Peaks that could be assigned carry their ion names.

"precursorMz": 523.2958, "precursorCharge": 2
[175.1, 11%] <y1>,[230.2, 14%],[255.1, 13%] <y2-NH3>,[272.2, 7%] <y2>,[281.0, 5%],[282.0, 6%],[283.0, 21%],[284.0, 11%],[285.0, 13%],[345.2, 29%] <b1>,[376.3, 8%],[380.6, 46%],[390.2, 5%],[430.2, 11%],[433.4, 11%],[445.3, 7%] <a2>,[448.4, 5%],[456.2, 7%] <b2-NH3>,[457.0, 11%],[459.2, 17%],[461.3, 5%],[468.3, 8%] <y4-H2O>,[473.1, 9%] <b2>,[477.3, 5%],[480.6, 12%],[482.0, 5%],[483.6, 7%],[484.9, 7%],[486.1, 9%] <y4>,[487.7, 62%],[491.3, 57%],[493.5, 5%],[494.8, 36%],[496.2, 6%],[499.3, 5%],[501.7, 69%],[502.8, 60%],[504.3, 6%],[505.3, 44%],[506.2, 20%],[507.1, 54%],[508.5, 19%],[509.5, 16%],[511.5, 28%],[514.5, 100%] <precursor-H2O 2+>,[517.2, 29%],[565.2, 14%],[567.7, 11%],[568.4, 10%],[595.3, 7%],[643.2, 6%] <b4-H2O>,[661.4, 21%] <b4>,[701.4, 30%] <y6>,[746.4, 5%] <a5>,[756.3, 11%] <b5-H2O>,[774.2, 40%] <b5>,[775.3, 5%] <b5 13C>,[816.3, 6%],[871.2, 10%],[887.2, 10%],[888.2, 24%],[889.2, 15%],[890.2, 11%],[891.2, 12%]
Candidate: [TMT6plex]-DQSTIPR
How sure: 98%
Also possible: none found
Calculated mass: 1044.5767 Da | Backbone bonds with an ion: 6 of 6 | Source protein: Serine/threonine-protein kinase SMG1 (SMG1, Q96Q15) | Protein positions: 897-903

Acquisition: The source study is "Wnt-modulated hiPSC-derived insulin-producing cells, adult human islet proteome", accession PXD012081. Origin (species): Homo sapiens. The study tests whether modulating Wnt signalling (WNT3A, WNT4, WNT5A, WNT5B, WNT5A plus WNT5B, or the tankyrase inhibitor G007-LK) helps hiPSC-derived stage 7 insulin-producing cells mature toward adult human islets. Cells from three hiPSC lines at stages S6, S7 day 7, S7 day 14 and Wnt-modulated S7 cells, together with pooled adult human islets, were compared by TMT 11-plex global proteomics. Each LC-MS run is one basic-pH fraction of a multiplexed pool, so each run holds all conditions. Sample details: run type: fraction series; material: hiPSC-derived pancreatic endocrine cells and adult pancreatic islets (mixed in TMT pool); extract: basic pH reversed-phase peptide fraction. Peptides were generated by digestion with trypsin. How were the spectra acquired? On Orbitrap Fusion, using CID. The fragment scans are low resolution (about ±0.5 m/z).